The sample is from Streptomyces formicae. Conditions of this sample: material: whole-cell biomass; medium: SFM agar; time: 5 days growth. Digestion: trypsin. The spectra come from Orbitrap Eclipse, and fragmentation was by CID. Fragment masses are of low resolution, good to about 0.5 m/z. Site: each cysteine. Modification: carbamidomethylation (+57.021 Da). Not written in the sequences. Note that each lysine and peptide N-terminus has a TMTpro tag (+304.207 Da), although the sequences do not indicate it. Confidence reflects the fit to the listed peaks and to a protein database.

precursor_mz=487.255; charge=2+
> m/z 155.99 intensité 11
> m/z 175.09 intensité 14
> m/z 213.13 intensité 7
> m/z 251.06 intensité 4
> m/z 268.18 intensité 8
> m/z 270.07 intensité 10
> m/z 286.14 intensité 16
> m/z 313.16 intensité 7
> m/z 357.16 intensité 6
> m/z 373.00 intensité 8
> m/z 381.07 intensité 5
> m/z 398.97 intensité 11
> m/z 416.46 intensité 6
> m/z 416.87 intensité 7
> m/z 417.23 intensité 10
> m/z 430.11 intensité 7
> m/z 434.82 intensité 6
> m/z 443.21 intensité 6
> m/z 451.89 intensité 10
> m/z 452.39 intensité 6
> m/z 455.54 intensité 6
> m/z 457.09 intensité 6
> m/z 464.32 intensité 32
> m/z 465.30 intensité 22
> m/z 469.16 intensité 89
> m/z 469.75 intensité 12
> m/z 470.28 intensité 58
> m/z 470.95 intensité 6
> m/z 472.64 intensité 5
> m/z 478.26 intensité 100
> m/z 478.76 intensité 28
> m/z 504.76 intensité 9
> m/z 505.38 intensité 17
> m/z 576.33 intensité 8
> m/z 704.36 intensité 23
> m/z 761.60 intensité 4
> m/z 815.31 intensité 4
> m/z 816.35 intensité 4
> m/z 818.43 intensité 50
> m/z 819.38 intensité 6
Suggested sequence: AEAQGGH (prob. 99%)
Modifications: only the fixed ones
Elemental formula: C34[13C]7H65N11[15N]2O14
Theoretical neutral mass: 972.4949 Da
Intensity explained: 50%
Cleavages seen: 5 of 6
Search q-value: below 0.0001
Source protein: Inorganic pyrophosphatase (ppa, A0A291QDA3)
Protein positions: 157-163
Organism: Streptomyces formicae
Neutral mass: 972.495 Da
Assignments: y1 = 155.99 | y2 = 213.13 | y3 = 270.07 | y5 = 469.16 | b2 = 505.38 | b3 = 576.33 | b4 = 704.36 | b6 = 818.43 | y4-17 = 381.07 | p-18^2 = 478.26 | b6+i = 819.38